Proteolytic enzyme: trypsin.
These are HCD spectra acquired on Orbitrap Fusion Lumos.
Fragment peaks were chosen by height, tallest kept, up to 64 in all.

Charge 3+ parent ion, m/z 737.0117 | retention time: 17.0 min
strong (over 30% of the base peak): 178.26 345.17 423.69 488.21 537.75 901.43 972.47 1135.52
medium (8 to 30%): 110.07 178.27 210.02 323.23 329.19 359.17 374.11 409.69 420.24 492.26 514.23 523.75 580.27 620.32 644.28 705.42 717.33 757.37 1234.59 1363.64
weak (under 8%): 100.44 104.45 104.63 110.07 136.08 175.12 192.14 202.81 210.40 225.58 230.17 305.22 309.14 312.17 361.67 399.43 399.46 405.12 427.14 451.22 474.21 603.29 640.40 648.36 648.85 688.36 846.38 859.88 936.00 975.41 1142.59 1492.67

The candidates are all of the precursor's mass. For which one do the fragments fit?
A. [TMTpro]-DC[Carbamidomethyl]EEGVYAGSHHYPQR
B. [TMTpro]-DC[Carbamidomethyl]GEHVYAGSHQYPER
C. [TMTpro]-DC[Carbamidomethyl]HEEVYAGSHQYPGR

C; [TMTpro]-DC[Carbamidomethyl]HEEVYAGSHQYPGR. The matched b and y ions number 3 for A, 3 for B and 21 for C.

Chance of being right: 0.90
Peak labels: {"immonium H": 110.07, "immonium Y": 136.08, "y1": 175.12, "cleaved tag": 305.22, "y3-NH3": 312.17, "y3": 329.19, "b3++": 359.17, "b1": 420.24, "b4++": 423.69, "internal-C[Carbamidomethyl]HE": 427.14, "y8++": 451.22, "b5++": 488.21, "y4": 492.26, "b6++": 537.75, "b2": 580.27, "y5-NH3": 603.29, "y5": 620.32, "b3": 717.33, "y6": 757.37, "b4": 846.38, "y8": 901.43, "y9": 972.47, "b5": 975.41, "y10": 1135.52, "y11": 1234.59, "y12": 1363.64, "y13": 1492.67}